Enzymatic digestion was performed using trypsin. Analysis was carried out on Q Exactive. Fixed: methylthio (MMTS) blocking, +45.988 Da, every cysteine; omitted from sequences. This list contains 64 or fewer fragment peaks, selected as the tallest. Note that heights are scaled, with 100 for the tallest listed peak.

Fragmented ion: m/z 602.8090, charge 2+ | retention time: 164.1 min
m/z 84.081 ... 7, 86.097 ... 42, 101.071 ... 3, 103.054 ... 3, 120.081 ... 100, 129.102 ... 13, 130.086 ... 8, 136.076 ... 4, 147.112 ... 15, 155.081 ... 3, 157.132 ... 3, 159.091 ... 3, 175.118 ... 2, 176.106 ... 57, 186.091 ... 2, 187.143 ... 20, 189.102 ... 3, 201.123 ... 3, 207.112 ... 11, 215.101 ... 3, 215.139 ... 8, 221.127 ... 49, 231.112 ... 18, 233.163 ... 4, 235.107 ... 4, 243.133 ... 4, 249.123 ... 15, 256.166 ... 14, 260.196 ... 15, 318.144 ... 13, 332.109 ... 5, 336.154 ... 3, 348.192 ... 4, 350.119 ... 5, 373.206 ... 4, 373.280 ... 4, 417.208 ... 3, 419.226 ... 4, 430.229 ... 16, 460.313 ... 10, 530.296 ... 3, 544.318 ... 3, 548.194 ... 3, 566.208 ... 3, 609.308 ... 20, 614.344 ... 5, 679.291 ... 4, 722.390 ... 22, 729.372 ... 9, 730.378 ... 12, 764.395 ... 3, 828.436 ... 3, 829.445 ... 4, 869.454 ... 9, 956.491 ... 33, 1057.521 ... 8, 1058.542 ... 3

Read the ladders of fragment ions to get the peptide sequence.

Precursor at m/z 602.8090 and 2+, hence neutral mass 1203.603 Da.

Beginning at water plus a proton (19.018), read the y ions from the C-terminus:
y1 147.112: +128.094 = K
y2 260.196: +113.084 = L/I
y3 373.280: +113.084 = L/I
y4 460.313: +87.033 = S
y5 609.308: +148.995 = C(+45.99)
y6 722.390: +113.082 = L/I
y7 869.454: +147.064 = F
y8 956.491: +87.037 = S
From the last y ion up to MH+: 248.12 = a mass that would fit F + T

b series (read from the N-terminus; start 1.007, a proton):
b2 249.123: +248.116 = a mass that would fit F + T
b3 336.154: +87.031 = S

These steps get as far as [gap 248.116]SFLCSLLK, leaving the gaps open. L = Leu or Ile.

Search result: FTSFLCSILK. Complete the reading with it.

248.116: FT, 248.116 by calculation
Its calculated mass is 1203.603 Da, and the precursor gives 1203.603.

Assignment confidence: almost certain
Peak assignments: {"imm. K-NH3": 84.08, "imm. L/I": 86.10, "imm. F": 120.08, "y1-H2O": 129.10, "y1-NH3": 130.09, "y1": 147.11, "internal SI": 201.12, "internal SF-CO": 207.11, "a2": 221.13, "b2-H2O": 231.11, "internal SF": 235.11, "b2": 249.12, "y2": 260.20, "b3-H2O": 318.14, "internal LCS-H2O": 332.11, "b3": 336.15, "internal SFL": 348.19, "internal LCS": 350.12, "y3": 373.28, "y4": 460.31, "y5": 609.31, "y6": 722.39, "y7": 869.45, "y8": 956.49}